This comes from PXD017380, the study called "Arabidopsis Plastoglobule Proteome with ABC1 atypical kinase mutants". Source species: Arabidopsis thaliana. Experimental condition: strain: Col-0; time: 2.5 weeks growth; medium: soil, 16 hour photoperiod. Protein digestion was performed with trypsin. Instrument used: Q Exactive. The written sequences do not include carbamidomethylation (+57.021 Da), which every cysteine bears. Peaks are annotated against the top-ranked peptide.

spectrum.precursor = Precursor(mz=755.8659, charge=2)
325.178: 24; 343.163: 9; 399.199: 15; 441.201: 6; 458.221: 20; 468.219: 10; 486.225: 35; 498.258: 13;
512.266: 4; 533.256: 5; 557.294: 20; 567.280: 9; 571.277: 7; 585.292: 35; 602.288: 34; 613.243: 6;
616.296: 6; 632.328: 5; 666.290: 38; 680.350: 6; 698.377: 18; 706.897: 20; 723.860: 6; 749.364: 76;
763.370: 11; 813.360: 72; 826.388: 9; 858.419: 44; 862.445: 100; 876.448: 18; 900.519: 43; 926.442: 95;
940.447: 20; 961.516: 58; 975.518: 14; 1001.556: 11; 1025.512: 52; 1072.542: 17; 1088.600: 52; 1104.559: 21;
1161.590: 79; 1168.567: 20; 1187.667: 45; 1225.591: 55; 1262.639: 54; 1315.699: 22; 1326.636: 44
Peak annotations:
* 343.163 = b4
* 486.225 = b5
* 498.258 = int. PTGE(+14.02)V
* 557.294 = a6
* 567.280 = b6-H2O
* 585.292 = b6
* 602.288 = y6-CH4SO
* 666.290 = y6
* 698.377 = b7
* 749.364 = y7-CH4SO
* 813.360 = y7
* 862.445 = y8-CH4SO
* 926.442 = y8
* 961.516 = y9-CH4SO
* 1025.512 = y9
* 1161.590 = y11-CH4SO
* 1168.567 = y10
* 1225.591 = y11
* 1262.639 = y12-CH4SO
* 1326.636 = y12
Putative peptide: SPTGE(+14.02)VIFGGETM(+15.99)R (high)
PTMs: methylation on E5 and oxidation on M13 | Molecular formula: C64H103N17O23S | Calculated mass: 1509.7133 Da | Error: +2.6 ppm | Explained intensity: 66% | Bonds covered: 7 of 13 | Protein: Photosystem II CP43 reaction center protein (psbC, P56778) | Protein positions: 344-357 | Organism: Arabidopsis thaliana